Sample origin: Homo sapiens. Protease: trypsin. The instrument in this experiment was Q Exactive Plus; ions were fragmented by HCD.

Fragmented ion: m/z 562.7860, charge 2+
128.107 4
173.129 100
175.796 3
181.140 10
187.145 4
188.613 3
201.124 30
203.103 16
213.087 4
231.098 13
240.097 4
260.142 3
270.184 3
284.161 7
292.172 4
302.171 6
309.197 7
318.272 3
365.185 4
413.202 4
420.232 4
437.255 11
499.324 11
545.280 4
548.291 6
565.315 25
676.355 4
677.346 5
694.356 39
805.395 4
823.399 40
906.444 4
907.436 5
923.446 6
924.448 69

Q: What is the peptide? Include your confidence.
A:
* SLTEEQQQR(+6.02) (prob. 99%)

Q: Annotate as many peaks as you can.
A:
a2: 173.129
y7: 924.448
y6: 823.399
y5: 694.356
b2: 201.124
y4: 565.315
internal TE-28: 203.103
internal TE: 231.098
y3: 437.255
y1: 181.140
b3-18: 284.161
y2: 309.197
b3: 302.171
y4-17: 548.291
y7-18: 906.444
y2-17: 292.172
b4-18: 413.202
internal TE-18: 213.087
y3-17: 420.232
y6-18: 805.395

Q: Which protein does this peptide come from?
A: TIMELESS-interacting protein (TIPIN, Q9BVW5), residues 194 to 202.